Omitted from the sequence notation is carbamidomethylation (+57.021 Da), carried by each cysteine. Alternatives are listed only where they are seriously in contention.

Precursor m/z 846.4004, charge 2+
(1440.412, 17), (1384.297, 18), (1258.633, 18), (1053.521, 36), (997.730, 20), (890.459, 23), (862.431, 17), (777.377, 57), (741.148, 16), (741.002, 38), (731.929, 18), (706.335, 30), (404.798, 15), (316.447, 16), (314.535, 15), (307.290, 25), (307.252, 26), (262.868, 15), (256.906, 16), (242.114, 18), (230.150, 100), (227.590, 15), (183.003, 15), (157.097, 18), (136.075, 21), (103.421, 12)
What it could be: {"YSPSGFYIASADQTGK": "90%"}
Mods: none
Molecular formula: C76H110N18O26
Calculated monoisotopic mass: 1690.7839 Da
Mass error: +1.4 ppm
Matched intensity: 29%
Cleavages seen: 4 of 15
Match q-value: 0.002
Precursor neutral mass: 1690.786 Da
Identified fragments: y7 (706.335), y8 +A (777.377), y9 +I (890.459), y10 +Y (1053.521), int PSG (242.114), immonium Y (136.075)

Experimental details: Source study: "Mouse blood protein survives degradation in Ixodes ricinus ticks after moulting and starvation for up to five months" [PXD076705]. Source species: Ixodes ricinus. Recorded for this sample: material: whole tick protein extract (pooled ticks). Protein digestion was performed with trypsin. The measurements used Q Exactive HF as the mass spectrometer and HCD for fragmentation.